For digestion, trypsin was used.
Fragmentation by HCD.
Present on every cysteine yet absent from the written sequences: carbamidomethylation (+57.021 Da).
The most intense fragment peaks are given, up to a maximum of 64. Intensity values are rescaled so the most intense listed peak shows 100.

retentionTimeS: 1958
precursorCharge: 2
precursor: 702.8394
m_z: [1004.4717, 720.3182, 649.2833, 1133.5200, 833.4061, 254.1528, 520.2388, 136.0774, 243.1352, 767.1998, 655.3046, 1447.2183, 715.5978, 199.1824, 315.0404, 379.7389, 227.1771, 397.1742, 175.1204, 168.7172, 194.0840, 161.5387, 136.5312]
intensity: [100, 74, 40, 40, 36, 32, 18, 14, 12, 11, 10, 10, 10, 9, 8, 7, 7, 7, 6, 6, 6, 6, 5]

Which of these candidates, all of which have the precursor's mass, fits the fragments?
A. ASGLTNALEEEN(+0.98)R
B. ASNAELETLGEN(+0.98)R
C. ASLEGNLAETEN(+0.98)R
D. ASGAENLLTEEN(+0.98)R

The peptide is ASLEGNLAETEN(+0.98)R (C).

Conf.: secure, 99%
Fragment ions: 175.1204 y(1) | 243.1352 internal LE | 254.1528 b(3)-H2O | 520.2388 y(4) | 649.2833 y(5) | 720.3182 y(6) | 833.4061 y(7) | 1004.4717 y(9) | 1133.5200 y(10)